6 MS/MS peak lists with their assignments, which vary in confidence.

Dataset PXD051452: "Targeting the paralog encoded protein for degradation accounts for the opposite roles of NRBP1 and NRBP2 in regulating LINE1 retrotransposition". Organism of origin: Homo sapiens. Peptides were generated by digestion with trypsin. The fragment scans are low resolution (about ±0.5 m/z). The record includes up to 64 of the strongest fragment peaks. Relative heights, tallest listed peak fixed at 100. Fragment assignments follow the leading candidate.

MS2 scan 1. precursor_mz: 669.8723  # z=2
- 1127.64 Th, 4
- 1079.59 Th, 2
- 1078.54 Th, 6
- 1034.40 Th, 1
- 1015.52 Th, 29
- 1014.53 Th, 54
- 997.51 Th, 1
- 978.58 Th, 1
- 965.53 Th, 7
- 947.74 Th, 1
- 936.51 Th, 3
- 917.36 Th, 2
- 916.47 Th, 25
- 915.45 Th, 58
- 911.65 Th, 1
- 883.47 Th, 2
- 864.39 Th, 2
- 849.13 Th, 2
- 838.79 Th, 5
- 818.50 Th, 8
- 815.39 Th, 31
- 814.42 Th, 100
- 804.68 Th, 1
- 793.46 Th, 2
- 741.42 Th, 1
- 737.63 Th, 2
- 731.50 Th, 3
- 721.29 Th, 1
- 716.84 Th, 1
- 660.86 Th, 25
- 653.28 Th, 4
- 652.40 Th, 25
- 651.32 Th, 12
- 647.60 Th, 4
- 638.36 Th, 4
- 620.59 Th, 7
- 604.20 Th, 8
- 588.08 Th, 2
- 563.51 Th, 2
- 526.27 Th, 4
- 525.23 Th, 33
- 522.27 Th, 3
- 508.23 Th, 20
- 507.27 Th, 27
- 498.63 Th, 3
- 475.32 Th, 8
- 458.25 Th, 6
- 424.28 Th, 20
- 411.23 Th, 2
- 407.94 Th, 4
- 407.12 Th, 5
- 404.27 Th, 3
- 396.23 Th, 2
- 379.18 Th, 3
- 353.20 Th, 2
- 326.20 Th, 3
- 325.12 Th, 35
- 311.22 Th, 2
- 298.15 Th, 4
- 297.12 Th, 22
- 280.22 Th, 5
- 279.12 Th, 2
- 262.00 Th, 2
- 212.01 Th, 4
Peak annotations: 404.27 (y3+ +QTR) | 475.32 (y4+ +A) | 604.20 (y5+ +E) | 814.42 (y7+ +PI) | 915.45 (y8+ +T) | 1014.53 (y9+ +V) | 1127.64 (y10+ +I) | 212.01 (b2+ +[Delta:H(2)C(2)]-QG) | 325.12 (b3+ +I) | 424.28 (b4+ +V) | 525.23 (b5+ +T) | 407.12 (b4-NH3+) | 507.27 (b5-H2O+) | 297.12 (a3+) | 396.23 (a4+) | 660.86 (p-H2O++) | 526.27 (b5+ M+1) | 815.39 (y7+ M+1) | 916.47 (y8+ M+1) | 1015.52 (y9+ M+1)
ID: [Delta:H(2)C(2)]-QGIVTPIEAQTR
Reliability: strong
Not ruled out: none found

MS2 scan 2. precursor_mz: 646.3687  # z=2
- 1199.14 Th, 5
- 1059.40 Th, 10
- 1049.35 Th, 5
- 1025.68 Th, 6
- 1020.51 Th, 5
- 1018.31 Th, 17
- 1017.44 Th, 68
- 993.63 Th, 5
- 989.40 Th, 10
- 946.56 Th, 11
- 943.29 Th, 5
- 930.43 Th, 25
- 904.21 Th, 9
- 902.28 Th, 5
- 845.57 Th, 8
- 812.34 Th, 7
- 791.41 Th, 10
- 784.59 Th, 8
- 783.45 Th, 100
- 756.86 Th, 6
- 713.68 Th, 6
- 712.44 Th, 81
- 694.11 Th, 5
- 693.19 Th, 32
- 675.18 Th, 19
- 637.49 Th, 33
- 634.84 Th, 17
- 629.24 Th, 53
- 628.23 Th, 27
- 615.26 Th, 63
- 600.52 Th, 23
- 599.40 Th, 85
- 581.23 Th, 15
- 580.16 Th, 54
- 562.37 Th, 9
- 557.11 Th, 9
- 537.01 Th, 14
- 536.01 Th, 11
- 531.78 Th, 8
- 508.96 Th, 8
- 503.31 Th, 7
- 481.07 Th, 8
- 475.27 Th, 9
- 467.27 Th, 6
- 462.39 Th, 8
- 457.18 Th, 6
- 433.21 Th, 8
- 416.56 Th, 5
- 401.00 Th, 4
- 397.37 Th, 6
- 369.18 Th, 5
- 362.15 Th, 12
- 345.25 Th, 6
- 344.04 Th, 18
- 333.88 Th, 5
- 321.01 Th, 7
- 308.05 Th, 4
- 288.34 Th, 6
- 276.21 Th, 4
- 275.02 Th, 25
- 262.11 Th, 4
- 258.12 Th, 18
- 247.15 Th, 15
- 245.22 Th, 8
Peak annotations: 599.40 (y5+) | 712.44 (y6+ +I) | 783.45 (y7+ +A) | 930.43 (y8+ +F) | 1017.44 (y9+ +S) | 275.02 (b2+ +[Delta:H(2)C(2)]-TF) | 362.15 (b3+ +S) | 580.16 (b5+ +FA) | 693.19 (b6+ +I) | 258.12 (y2-H2O+) | 344.04 (b3-H2O+) | 675.18 (b6-H2O+) | 247.15 (a2+) | 481.07 (a4+) | 637.49 (p-H2O++) | 581.23 (b5+ M+1) | 600.52 (y5+ M+1) | 694.11 (b6+ M+1) | 784.59 (y7+ M+1) | 1018.31 (y9+ M+1)
ID: [Delta:H(2)C(2)]-TFSFAIPLIEK
Reliability: moderate
Not ruled out: none found

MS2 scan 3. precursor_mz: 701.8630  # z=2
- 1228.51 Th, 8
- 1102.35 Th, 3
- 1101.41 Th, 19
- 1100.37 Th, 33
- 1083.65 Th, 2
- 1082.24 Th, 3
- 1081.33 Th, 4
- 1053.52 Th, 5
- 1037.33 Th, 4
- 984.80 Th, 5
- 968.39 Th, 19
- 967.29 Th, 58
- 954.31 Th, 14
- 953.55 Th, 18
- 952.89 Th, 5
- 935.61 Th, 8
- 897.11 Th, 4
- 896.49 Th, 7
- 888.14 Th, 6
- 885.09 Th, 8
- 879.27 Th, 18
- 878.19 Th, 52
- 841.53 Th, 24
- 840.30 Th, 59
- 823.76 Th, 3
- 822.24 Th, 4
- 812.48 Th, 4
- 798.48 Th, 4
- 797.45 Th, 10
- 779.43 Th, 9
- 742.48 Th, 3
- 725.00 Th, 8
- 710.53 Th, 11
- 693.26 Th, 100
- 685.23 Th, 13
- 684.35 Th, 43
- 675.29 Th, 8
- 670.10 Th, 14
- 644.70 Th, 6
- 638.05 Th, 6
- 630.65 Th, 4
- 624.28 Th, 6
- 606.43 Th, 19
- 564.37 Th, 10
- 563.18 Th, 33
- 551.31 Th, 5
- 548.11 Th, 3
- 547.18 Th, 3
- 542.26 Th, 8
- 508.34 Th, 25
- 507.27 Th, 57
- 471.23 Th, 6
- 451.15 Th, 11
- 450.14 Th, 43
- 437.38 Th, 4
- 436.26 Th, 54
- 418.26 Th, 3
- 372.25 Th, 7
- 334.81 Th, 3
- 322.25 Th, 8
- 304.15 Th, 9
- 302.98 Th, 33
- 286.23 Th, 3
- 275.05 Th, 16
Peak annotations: 322.25 (y2+ +M[Oxidation]R) | 436.26 (y3+ +N) | 507.27 (y4+ +A) | 606.43 (y5+ +V) | 693.26 (y6+ +S) | 840.30 (y7+ +F) | 953.55 (y8+ +I) | 1100.37 (y9+ +F) | 302.98 (b2+ +[Delta:H(2)C(2)]-YL) | 450.14 (b3+ +F) | 563.18 (b4+ +I) | 710.53 (b5+ +F) | 797.45 (b6+ +S) | 896.49 (b7+ +V) | 967.29 (b8+ +A) | 1081.33 (b9+ +N) | 1228.51 (b10+ +M[Oxidation]) | 418.26 (y3-H2O+) | 675.29 (y6-H2O+) | 822.24 (y7-H2O+) | 779.43 (b6-H2O+) | 275.05 (a2+) | 1053.52 (a9+) | 437.38 (y3+ M+1) | 451.15 (b3+ M+1) | 508.34 (y4+ M+1) | 564.37 (b4+ M+1) | 798.48 (b6+ M+1) | 968.39 (b8+ M+1) | 1082.24 (b9+ M+1) | 1101.41 (y9+ M+1)
ID: [Delta:H(2)C(2)]-YLFIFSVANM[Oxidation]R
Reliability: strong
Not ruled out: none found

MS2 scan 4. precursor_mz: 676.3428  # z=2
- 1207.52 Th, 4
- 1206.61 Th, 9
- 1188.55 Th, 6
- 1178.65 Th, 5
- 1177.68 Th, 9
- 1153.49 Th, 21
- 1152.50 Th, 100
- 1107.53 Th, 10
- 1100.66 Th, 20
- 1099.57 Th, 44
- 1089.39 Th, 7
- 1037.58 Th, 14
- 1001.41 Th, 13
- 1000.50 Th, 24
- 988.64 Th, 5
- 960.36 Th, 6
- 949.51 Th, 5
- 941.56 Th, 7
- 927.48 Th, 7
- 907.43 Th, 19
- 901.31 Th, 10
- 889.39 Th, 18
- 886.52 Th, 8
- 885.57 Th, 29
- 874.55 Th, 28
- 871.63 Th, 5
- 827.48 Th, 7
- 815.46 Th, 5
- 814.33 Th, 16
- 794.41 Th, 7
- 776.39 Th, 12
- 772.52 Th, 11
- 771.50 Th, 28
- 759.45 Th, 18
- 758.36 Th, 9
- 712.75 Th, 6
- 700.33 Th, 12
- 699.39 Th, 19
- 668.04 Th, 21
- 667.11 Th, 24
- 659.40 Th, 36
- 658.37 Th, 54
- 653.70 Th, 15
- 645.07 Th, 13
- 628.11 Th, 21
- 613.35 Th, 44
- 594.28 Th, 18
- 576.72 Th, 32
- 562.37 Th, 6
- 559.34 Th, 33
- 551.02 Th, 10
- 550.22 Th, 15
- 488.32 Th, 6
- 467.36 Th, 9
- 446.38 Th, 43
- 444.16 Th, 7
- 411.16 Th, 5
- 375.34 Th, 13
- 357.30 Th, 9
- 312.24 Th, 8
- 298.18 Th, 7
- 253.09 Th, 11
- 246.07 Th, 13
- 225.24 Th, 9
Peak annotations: 312.24 (y2+ +HR) | 699.39 (y5+ +NC[Carbamidomethyl]L) | 814.33 (y6+ +D) | 885.57 (y7+ +A) | 1000.50 (y8+ +D) | 1099.57 (y9+ +V) | 550.22 (y9++) | 253.09 (b2+ +[Delta:H(2)C(2)]-LL) | 467.36 (b4+ +VD) | 927.48 (b8+) | 1177.68 (b10+ +LH) | 225.24 (a2+) | 815.46 (y6+ M+1) | 886.52 (y7+ M+1) | 1001.41 (y8+ M+1) | 1100.66 (y9+ M+1) | 1178.65 (b10+ M+1)
ID: [Delta:H(2)C(2)]-LLVDADNC[Carbamidomethyl]LHR
Reliability: moderate
Not ruled out: none found

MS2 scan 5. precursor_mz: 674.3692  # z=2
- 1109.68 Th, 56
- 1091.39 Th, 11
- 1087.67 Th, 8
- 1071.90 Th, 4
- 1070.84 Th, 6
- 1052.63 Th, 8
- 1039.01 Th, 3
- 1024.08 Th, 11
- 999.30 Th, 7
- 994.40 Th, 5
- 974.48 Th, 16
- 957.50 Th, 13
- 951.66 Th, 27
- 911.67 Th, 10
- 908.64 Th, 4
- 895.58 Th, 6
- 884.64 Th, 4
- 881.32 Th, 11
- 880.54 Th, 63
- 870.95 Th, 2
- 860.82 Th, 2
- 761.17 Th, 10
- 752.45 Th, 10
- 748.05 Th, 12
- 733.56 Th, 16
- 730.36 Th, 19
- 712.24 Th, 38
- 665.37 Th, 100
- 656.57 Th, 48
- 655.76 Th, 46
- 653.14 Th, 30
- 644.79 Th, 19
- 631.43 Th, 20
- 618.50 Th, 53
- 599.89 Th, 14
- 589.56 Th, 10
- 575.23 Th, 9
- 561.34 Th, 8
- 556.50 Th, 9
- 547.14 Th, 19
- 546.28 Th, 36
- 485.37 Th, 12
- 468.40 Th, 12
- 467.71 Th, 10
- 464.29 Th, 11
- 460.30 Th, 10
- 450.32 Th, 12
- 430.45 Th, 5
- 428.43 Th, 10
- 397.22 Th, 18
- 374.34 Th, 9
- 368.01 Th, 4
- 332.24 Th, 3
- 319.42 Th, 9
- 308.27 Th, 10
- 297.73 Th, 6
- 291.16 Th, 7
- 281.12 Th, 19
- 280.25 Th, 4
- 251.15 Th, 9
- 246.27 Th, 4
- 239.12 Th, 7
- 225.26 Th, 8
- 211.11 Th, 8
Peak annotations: 374.34 (y4+) | 618.50 (y6+ +PF) | 733.56 (y7+ +D) | 880.54 (y8+ +F) | 951.66 (y9+ +A) | 1052.63 (y10+ +T) | 1109.68 (y11+ +G) | 239.12 (b2+ +[Delta:H(2)C(2)]-VL) | 397.22 (b4+ +GT) | 468.40 (b5+ +A) | 730.36 (b7+ +FD) | 974.48 (b9+ +PF) | 1087.67 (b10+ +L) | 450.32 (b5-H2O+) | 211.11 (a2+) | 665.37 (p-H2O++)
ID: [Delta:H(2)C(2)]-VLGTAFDPFLGGK
Reliability: strong
Not ruled out: none found

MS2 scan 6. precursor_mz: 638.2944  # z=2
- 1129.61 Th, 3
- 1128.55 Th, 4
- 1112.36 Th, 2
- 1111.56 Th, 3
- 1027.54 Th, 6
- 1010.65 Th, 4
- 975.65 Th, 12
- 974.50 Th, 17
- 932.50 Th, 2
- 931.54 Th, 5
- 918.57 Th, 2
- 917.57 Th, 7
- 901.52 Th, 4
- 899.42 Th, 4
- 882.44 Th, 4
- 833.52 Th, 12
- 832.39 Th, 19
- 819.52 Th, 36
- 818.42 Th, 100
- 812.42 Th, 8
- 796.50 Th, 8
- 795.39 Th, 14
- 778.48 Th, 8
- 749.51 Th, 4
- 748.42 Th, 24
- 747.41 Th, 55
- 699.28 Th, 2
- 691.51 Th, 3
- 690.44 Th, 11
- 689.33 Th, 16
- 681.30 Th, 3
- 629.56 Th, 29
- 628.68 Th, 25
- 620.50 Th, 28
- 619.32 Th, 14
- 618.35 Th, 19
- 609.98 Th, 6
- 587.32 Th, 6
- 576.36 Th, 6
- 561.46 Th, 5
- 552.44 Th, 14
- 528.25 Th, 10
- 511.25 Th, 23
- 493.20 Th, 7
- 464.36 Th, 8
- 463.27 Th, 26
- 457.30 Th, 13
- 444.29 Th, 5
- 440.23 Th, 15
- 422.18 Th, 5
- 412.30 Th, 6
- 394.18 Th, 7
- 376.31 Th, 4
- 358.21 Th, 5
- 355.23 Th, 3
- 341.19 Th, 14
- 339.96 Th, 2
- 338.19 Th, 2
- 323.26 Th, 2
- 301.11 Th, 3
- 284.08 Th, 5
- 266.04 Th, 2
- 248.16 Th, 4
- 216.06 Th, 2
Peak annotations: 561.46 (y5+) | 618.35 (y6+ +G) | 689.33 (y7+ +A) | 818.42 (y8+ +E) | 917.57 (y9+ +V) | 216.06 (b3+ +SGA) | 587.32 (b6+ +E[Methyl]VE) | 901.52 (b10+) | 358.21 (y3-NH3+) | 899.42 (y9-H2O+) | 341.19 (b4-H2O+) | 440.23 (b5-H2O+) | 812.42 (b9-H2O+) | 629.56 (p-H2O++) | 819.52 (y8+ M+1) | 918.57 (y9+ M+1)
ID: SGAE[Methyl]VEAGDAAER
Reliability: very weak
Not ruled out: none found